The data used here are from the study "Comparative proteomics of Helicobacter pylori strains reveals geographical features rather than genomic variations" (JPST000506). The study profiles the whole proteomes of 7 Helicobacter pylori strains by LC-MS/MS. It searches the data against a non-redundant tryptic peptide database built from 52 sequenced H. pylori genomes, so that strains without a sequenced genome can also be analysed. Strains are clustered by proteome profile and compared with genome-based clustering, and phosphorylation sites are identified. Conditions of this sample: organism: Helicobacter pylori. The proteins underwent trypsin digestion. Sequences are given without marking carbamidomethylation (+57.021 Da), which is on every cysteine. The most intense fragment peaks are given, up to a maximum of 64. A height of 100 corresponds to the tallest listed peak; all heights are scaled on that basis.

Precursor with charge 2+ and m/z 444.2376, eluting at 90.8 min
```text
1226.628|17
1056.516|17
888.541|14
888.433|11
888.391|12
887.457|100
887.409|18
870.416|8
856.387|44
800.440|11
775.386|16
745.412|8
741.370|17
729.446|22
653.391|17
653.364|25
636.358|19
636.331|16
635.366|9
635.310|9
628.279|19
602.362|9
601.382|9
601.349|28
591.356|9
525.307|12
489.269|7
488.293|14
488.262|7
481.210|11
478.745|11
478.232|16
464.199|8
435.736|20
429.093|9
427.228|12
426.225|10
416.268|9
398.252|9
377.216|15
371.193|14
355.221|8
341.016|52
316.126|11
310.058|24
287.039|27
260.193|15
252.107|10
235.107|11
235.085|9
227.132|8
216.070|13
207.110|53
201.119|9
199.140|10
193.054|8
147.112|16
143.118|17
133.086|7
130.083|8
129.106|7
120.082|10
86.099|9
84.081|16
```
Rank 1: SFQQHLK
Probability correct: 65%
Measured neutral mass: 886.461 Da
Peak annotations: 84.081 (imm. K-NH3); 86.099 (imm. L/I); 120.082 (imm. F); 147.112 (y(1)); 207.110 (a(2)); 235.107 (b(2)); 260.193 (y(2)); 371.193 (b(6)++); 525.307 (y(4)); 628.279 (b(5)); 636.358 (y(5)-NH3); 653.364 (y(5)); 741.370 (b(6)); 800.440 (y(6))